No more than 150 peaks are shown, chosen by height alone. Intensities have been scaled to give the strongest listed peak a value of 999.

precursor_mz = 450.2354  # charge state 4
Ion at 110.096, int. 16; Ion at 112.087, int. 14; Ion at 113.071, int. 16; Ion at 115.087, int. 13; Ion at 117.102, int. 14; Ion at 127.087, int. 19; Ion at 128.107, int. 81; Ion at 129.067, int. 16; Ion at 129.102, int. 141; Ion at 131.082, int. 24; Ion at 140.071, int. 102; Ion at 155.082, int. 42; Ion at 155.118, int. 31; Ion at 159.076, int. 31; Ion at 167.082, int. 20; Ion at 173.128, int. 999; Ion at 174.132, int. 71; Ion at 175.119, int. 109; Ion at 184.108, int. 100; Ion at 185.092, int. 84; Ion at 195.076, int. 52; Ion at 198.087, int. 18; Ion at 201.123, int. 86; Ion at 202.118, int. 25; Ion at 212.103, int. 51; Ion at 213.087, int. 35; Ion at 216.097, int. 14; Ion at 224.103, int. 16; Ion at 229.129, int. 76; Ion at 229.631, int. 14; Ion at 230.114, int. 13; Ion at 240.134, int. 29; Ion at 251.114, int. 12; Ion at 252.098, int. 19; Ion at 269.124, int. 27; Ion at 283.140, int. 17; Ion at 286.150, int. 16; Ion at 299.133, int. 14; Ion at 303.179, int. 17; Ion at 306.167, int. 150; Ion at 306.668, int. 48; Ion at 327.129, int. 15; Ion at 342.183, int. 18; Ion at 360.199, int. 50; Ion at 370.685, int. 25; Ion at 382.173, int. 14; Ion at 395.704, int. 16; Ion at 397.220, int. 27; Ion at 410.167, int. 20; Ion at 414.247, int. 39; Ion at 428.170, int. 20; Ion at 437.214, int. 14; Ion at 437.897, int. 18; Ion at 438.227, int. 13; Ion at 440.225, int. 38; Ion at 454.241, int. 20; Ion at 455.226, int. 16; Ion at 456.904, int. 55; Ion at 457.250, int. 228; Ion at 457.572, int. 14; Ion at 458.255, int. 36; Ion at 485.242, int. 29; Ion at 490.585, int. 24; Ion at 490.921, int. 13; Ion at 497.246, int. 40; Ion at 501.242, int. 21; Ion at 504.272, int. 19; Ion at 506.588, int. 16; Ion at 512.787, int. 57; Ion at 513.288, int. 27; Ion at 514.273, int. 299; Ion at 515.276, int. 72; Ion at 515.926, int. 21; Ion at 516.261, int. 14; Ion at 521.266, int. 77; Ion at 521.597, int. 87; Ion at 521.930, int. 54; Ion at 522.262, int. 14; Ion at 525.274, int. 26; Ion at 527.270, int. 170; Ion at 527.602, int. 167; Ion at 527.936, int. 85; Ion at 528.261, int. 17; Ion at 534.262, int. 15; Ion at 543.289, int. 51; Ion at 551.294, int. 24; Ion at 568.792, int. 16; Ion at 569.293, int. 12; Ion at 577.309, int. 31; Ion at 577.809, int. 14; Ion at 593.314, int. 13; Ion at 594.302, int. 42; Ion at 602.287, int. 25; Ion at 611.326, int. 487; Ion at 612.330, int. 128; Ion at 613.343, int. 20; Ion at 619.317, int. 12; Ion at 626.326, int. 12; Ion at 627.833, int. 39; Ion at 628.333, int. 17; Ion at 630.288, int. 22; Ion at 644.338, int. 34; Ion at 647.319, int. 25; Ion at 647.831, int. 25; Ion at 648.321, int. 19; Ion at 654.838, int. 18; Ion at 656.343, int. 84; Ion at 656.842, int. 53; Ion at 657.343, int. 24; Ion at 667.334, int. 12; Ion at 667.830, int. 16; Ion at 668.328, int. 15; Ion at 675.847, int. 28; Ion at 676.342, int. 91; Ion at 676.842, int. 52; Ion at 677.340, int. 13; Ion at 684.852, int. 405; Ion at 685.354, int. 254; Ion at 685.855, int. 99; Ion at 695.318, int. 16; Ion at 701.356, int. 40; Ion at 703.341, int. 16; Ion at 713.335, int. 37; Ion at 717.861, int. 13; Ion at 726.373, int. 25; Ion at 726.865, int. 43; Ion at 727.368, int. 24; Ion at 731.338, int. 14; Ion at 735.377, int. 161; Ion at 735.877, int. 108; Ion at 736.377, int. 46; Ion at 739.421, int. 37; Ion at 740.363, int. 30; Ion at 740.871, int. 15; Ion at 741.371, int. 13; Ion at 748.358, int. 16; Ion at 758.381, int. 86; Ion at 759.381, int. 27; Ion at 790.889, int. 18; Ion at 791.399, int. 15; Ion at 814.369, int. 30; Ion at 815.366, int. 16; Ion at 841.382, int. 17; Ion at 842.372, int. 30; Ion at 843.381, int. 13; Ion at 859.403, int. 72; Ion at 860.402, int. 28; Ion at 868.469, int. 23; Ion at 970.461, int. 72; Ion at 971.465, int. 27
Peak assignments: [(112.09, "imm(R-NH3)"), (127.09, "int. PG-CO"), (131.08, "int. TG-CO"), (155.08, "int. PG"), (159.08, "int. TG"), (173.13, "a2"), (174.13, "a2 iso1"), (175.12, "y1"), (198.09, "int. TGG-H2O"), (201.12, "b2"), (202.12, "int. QT-CO"), (212.10, "int. GPG"), (216.10, "int. TGG"), (229.13, "y4++"), (229.63, "y4++ iso1"), (230.11, "int. QT"), (283.14, "int. PGQ"), (286.15, "y2-NH3"), (303.18, "y2"), (306.17, "y6++"), (306.67, "y6++ iso1"), (360.20, "y3"), (414.25, "int. REK"), (437.21, "int. PGPGQ"), (437.90, "y12+++"), (438.23, "y12+++ iso1"), (440.23, "y4-NH3"), (456.90, "y13+++"), (457.25, "y4"), (458.26, "y4 iso1"), (490.59, "y14+++"), (490.92, "y14+++ iso1"), (497.25, "y5-NH3"), (504.27, "y9-NH3++"), (512.79, "y9++"), (513.29, "y9++ iso1"), (514.27, "y5"), (515.28, "y5 iso1"), (543.29, "int. EREK"), (568.79, "y10-NH3++"), (569.29, "y10-NH3++ iso1"), (577.31, "y10++"), (577.81, "y10++ iso1"), (594.30, "b11++"), (611.33, "y6"), (612.33, "y6 iso1"), (619.32, "y11-NH3++"), (627.83, "y11++"), (628.33, "y11++ iso1"), (647.83, "y12-NH3++"), (656.34, "y12++"), (656.84, "y12++ iso1"), (657.34, "y12++ iso2"), (675.85, "y13-H2O++"), (676.34, "y13-NH3++"), (676.84, "y13-NH3++ iso1"), (677.34, "y13-NH3++ iso2"), (684.85, "y13++"), (685.35, "y13++ iso1"), (685.86, "y13++ iso2"), (726.37, "y14-H2O++"), (726.87, "y14-NH3++"), (727.37, "y14-NH3++ iso1"), (735.38, "y14++"), (735.88, "y14++ iso1"), (736.38, "y14++ iso2"), (739.42, "y7"), (790.89, "y15-NH3++"), (868.47, "y8")]
Best hit: TVQTGGTEREKPGPGQR (confidence 99%)
Monoisotopic mass: 1796.9129 Da
Error: -0.2 ppm
Cleavages seen: 15 of 16

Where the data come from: Conditions of this sample: run type: standard. How were the ions fragmented? By HCD. The peptides are synthetic standards.